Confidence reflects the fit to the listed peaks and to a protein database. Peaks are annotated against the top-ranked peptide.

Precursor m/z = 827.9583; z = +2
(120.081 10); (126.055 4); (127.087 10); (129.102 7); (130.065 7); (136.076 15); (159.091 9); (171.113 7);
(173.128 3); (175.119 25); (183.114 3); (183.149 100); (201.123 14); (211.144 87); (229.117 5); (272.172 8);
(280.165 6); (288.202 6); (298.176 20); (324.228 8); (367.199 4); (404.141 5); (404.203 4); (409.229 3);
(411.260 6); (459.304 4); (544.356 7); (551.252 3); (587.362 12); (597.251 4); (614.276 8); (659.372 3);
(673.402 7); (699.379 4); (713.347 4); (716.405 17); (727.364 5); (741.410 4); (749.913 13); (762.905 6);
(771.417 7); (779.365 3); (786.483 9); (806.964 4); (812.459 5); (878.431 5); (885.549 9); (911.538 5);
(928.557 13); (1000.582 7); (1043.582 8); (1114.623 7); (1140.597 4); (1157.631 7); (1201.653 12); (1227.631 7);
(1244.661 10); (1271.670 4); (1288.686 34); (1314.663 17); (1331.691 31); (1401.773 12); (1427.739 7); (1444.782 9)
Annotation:
mz,ion
173.128,int(IS-CO)
175.119,y1
183.114,int(IS-H2O)
183.149,a2
201.123,int(IS)
211.144,b2
280.165,int(PIS-H2O)
288.202,y2
298.176,int(PIS)
324.228,b3
404.141,int(SSND)
411.260,b4
459.304,y3
587.362,y4
614.276,int(PISSND)
699.379,y5-NH3
716.405,y5
727.364,b7
762.905,y13-NH3 2+
771.417,y13 2+
812.459,y6-NH3
911.538,y7-NH3
928.557,y7
1043.582,y8
1140.597,y9-NH3
1157.631,y9
1227.631,y10-NH3
1244.661,y10
1314.663,y11-NH3
1331.691,y11
1427.739,y12-NH3
1444.782,y12
Top candidate: IPISSNDVIEQK(carb)LR - 0.90
Modified residues: carbamylation on K12
Precursor mass error: -1.8 ppm
Backbone bonds with an ion: 12 of 13
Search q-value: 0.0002
Protein: Ribosomal protein L7 (PTSG_04333, F2U889)
Protein positions: 162-175
Protein's organism: Salpingoeca rosetta

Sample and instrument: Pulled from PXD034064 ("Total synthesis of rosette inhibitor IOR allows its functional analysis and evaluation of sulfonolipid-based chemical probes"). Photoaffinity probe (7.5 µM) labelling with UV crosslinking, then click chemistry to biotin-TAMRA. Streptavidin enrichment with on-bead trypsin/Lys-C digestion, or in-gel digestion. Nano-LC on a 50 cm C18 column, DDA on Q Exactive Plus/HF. The digest was prepared with trypsin.